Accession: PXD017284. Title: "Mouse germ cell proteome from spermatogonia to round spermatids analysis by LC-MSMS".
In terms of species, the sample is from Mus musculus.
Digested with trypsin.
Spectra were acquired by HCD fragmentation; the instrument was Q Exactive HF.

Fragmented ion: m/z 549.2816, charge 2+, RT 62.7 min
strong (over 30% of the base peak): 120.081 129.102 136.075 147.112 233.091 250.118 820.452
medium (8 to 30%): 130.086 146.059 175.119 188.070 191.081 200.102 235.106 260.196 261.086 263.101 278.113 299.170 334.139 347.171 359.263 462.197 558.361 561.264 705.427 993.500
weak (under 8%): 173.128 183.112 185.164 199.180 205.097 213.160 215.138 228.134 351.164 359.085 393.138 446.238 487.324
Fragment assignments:
y1 +K: 147.112
y2 +L: 260.196
y3 +V: 359.263
y4 +Q: 487.324
y5 +A: 558.361
y6 +F: 705.427
y7 +D: 820.452
b2 +NY: 278.113
b3 +D: 393.138
y1-H2O: 129.102
y1-NH3: 130.086
b2-NH3: 261.086
a2: 250.118
VL-CO internal: 185.164
AQ internal: 200.102
VL internal: 213.160
QV internal: 228.134
DF-CO internal: 235.106
DF internal: 263.101
AQV internal: 299.170
DFA internal: 334.139
FAQ internal: 347.171
FAQV internal: 446.238
DFAQ internal: 462.197
imm(F): 120.081
imm(Y): 136.075
Putative peptide: NYDFAQVLK
Match confidence: very strong
Runners-up: none found
Molecular formula: C51H76N12O15
Precursor error: -6.1 ppm
Matched intensity: 79%
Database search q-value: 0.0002
Stretches of unproven order: N1-Y2